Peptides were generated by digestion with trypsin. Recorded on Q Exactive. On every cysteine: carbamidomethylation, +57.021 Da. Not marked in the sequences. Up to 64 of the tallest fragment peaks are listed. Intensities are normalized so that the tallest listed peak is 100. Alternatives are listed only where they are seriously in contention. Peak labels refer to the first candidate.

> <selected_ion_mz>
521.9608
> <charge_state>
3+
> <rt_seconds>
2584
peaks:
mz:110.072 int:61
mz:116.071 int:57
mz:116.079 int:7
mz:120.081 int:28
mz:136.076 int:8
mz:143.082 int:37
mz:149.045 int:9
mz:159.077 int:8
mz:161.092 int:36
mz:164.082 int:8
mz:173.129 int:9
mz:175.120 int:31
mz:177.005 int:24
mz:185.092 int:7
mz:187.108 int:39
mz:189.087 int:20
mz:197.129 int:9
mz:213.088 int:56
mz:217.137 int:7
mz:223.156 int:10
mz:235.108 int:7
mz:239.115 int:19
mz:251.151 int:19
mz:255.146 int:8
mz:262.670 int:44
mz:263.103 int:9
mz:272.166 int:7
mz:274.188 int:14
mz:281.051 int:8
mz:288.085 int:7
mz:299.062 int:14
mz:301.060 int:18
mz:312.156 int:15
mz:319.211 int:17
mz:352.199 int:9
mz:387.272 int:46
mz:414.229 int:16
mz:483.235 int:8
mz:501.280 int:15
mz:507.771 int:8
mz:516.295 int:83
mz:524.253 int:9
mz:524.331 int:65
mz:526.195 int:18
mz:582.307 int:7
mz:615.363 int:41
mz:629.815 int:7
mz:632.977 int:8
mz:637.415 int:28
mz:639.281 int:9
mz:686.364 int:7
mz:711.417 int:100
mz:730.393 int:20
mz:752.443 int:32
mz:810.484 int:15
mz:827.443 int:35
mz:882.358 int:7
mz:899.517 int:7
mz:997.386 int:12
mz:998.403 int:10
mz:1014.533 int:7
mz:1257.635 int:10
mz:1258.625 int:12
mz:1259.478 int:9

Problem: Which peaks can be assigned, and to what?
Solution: 175.120 is y1; 501.280 is y5; 711.417 is y7; 810.484 is y8; 159.077 is b2; 352.199 is internal ITH; 110.072 is imm. H

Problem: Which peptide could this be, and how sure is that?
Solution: TGIMITHVPLSPAAR [very high]

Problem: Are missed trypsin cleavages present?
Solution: The peptide contains none.

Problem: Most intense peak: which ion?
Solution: Ion y7 is the peak at m/z 711.417: the last 7 residues (PLSPAAR), charge 1+.